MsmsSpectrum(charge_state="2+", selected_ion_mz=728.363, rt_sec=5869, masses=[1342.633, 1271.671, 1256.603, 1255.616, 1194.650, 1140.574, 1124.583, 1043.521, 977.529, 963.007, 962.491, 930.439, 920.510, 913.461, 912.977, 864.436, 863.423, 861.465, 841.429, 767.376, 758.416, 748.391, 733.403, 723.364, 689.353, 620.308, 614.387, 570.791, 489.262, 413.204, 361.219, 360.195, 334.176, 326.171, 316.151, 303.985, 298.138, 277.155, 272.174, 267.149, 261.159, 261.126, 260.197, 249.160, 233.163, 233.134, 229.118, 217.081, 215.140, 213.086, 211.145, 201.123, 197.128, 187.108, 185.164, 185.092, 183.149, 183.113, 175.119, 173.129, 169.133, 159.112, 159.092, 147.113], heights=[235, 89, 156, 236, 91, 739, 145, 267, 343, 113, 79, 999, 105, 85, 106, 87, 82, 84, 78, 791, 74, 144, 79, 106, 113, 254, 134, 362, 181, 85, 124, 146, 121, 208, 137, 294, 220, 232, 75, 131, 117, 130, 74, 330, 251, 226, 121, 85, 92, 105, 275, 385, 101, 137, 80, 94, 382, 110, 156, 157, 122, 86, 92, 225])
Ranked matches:
1. ISDPLYFMDNLK (99%)
Elemental formula: C67H102N14O20S
Intensity explained: 58%
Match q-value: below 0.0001
Protein match: long-chain-fatty-acid--CoA ligase (SLC27A6, A0AAA9SII8)
Location: 644-655
Species: Bos taurus
Neutral mass: 1454.711 Da
Stretches of unproven order: D9-N10
Labelled peaks: 147.113 y1 | 173.129 a2 | 183.113 b2-18 | 183.149 internal-PL-28 | 185.092 internal-DP-28 | 201.123 b2 | 211.145 internal-PL | 213.086 internal-DP | 249.160 internal-LY-28 | 260.197 y2 | 277.155 internal-LY | 298.138 b3-18 | 316.151 b3 | 326.171 internal-DPL | 413.204 b4 | 489.262 y4 | 570.791 y9^2 | 620.308 y5 | 689.353 b6 | 767.376 y6 | 930.439 y7 | 1043.521 y8 | 1140.574 y9 | 1342.633 y11

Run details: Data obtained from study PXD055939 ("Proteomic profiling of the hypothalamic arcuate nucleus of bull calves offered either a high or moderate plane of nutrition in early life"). Organism: Bos taurus. Conditions of this sample: material: hypothalamic arcuate nucleus. Peptides were produced with trypsin as the protease. Fragmentation was carried out by HCD, with Q Exactive HF as the instrument.